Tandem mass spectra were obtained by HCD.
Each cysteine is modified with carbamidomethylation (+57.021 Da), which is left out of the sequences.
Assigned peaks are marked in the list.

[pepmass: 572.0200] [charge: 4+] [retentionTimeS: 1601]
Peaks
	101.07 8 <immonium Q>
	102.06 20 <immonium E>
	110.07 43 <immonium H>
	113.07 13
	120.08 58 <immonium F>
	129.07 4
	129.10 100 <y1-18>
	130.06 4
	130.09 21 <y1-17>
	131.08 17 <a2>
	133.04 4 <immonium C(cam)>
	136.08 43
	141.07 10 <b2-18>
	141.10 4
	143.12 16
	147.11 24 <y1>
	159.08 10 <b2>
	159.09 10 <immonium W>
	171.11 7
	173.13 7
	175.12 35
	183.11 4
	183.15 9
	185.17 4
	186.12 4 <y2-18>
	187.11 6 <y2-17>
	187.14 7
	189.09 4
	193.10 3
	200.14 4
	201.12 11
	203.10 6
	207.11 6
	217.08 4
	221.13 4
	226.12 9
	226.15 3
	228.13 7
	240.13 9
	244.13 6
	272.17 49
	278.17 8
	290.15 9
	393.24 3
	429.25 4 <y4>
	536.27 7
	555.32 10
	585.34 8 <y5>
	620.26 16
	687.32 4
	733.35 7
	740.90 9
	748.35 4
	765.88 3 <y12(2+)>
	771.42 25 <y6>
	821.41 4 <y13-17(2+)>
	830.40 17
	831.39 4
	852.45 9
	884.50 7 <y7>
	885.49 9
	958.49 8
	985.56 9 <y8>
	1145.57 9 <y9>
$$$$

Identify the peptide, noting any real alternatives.
GTSEDHQHFTCTIWRPQGK (confident, 99%)

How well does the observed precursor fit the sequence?
The expected m/z is 572.0184, making the error +2.9 ppm.

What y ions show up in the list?
y1, y4, y5, y6, y7, y8, y9 and y12.